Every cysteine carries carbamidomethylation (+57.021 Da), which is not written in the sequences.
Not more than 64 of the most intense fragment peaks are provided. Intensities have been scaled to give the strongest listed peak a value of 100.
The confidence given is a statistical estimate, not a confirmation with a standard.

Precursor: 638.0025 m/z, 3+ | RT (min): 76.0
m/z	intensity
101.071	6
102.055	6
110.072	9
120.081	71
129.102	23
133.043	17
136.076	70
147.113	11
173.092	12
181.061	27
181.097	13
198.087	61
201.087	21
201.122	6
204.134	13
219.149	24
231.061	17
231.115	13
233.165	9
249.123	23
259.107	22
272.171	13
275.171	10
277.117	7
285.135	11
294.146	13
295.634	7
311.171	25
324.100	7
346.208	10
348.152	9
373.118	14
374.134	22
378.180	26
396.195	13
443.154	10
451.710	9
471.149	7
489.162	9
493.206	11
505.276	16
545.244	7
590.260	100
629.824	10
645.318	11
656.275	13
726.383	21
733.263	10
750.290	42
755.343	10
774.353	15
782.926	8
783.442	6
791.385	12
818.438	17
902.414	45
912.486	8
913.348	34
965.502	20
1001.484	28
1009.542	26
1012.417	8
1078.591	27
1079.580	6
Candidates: {"AEFLSLNQPPKGTQEPR": "90%"}
Modifications: none
Formula: C84H134N24O27
Calculated mass: 1910.9850 Da
Error: +0.3 ppm
Explained intensity: 18%
Observed mass: 1910.986 Da
Residues whose order the peaks leave open: A1-E2, S5-Q8, P10-E15, P16-R17
Interpreted peaks: 101.071 = immonium Q, 102.055 = immonium E, 120.081 = immonium F, 173.092 = a2, 201.087 = b2, 272.171 = y2, 348.152 = b3, 505.276 = y9^2, 726.383 = y13^2, 782.926 = y14^2, 912.486 = y8, 1009.542 = y9
Probable co-eluting peptide: FVFHNEQVYCPDCAK [z=3] - 147.113 = y1, 378.180 = y3, 493.206 = y4, 590.260 = y5, 645.318 = b5, 750.290 = y6, 774.353 = b6, 902.414 = b7, 913.348 = y7, 1001.484 = b8, 1012.417 = y8

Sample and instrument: The specimen is from Mus musculus. Conditions of this sample: genotype: wild type; material: skeletal muscle; extract: integral membrane fraction (carbonate-extracted); time: adult. Digestion of the proteins employed trypsin.